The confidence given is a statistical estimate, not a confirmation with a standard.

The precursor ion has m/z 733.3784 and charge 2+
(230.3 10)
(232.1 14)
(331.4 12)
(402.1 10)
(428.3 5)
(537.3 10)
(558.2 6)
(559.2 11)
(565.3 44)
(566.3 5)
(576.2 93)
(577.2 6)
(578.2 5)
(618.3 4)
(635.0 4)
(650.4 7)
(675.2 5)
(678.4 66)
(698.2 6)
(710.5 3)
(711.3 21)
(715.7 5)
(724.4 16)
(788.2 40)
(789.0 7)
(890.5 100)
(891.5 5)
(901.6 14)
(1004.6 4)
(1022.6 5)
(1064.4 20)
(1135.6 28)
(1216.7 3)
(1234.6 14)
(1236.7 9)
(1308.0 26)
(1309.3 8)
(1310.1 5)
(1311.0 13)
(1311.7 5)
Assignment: (+229.16)-TAYLPDNTEGR
Posterior probability: 0.99
Modifications: a TMT 6/10/11-plex tag on the N-terminus | Formula: C60[13C]4H101N16[15N]O22 | Precursor error: +0.7 ppm | Share of listed intensity explained: 78% | Cleavages seen: 7 of 10 | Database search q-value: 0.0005 | Protein match: E3 ubiquitin-protein ligase DTX3L (Dtx3l, Q3UIR3) | Position in protein: 669-679 | Protein's organism: Mus musculus | Measured neutral mass: 1464.742 Da | Order taken from the database: P5-D6, T8-E9, G10-R11
Peak identities: y2 232.1; y5 576.2; y7 788.2; y8 901.6; y9 1064.4; y10 1135.6; b1 331.4; b2 402.1; b3 565.3; b4 678.4; b6 890.5; b7 1004.6; b9 1234.6; y5-18 558.2; b9-18 1216.7; a3 537.3; a4 650.4; y5-17 or y10-18^2 559.2; precursor-18^2 724.4; b3 M+1 566.3; y5 M+1 577.2; b6 M+1 891.5

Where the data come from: Species in the dataset: Homo sapiens and Mus musculus. Sample conditions: material: sorted blood reticulocytes; method: TMT multiplexed, SPS-MS3 with FAIMS; fraction: BPRP fraction 11. Proteolysis was carried out with trypsin. Ion dissociation was performed by CID. Low-resolution MS/MS; allow 0.5 m/z on fragment masses.